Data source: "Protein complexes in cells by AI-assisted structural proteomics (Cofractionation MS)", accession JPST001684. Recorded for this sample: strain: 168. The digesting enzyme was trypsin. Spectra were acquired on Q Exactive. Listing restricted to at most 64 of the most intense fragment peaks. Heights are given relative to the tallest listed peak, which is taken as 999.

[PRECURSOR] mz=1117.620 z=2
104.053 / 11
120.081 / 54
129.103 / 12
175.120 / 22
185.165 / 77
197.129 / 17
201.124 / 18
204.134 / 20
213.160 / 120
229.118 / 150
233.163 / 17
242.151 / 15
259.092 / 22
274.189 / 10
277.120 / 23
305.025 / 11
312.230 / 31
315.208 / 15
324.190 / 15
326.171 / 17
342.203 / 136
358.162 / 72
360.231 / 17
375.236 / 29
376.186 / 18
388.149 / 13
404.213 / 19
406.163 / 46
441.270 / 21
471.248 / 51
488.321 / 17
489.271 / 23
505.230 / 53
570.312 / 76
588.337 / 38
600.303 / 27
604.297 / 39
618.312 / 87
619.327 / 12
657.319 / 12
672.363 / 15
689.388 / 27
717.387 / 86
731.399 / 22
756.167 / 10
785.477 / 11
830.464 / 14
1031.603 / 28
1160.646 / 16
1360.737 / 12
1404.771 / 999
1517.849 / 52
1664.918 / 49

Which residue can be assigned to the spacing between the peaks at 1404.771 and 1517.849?
Taking the difference yields 113.078, in agreement with leucine or isoleucine (L/I), residue mass 113.084.

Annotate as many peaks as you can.
175.12 y(1)
274.19 y(2)
375.24 y(3)
488.32 y(4)
1031.60 y(9)
1160.65 y(10)
1404.77 y(12)
1517.85 y(13)
1664.92 y(14)
213.16 b(2)
312.23 b(3)
441.27 b(4)
570.31 b(5)
717.39 b(6)
830.46 b(7)
185.17 a(2)
689.39 a(6)
201.12 TV internal
229.12 VE internal
259.09 EE internal
277.12 EF internal
324.19 IVE-H2O internal
342.20 IVE internal
358.16 VEE internal
388.15 EEF-H2O internal
406.16 EEF internal
471.25 IVEE internal
505.23 VEEF internal
120.08 immonium F

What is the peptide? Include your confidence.
VIVEEFIPFESEITLLTVR (0.99)

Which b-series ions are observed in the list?
b2, b3, b4, b5, b6 and b7.

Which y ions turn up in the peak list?
y1, y2, y3, y4, y9, y10, y12, y13 and y14.

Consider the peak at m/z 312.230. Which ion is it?
You are looking at b(3) at m/z 312.230, which corresponds to the first 3 residues (VIV), charge 1+.

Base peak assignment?
The identity of the m/z 1404.771 peak is y(12): the last 12 residues (PFESEITLLTVR), charge 1+.